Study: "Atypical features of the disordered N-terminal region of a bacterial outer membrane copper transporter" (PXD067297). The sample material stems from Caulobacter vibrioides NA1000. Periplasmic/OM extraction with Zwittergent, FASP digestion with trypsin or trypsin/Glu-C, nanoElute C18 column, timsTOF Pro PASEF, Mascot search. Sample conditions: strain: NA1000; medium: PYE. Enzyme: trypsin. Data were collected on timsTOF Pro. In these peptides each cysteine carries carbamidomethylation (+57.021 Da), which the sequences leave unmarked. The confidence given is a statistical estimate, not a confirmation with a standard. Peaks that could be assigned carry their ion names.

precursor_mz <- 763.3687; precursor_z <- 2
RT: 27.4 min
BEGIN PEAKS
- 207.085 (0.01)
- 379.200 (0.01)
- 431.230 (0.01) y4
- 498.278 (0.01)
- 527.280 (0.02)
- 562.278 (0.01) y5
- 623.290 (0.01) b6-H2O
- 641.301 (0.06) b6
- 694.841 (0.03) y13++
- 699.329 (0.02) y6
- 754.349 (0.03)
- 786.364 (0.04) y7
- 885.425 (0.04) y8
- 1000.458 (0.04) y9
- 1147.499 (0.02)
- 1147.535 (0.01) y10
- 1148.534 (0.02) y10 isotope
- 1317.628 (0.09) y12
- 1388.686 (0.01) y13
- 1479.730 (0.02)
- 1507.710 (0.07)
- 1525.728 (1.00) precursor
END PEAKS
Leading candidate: HAGLFDVSHMGQAR
Probability correct: 0.99
Modifications: none
Formula: C65H100N22O19S
Calculated mass: 1524.7256 Da
Precursor mass error: -1.8 ppm
Explained intensity: 88%
Cleavages seen: 9 of 13
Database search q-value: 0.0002
Protein match: aminomethyltransferase (gcvT, A0A0H3CD57)
Position in protein: 53-66
Organism: Caulobacter vibrioides
Observed mass: 1524.723 Da
Specificity: one end was not made by the enzyme
Order not fixed by the main ion series: G3-L4, G11-R14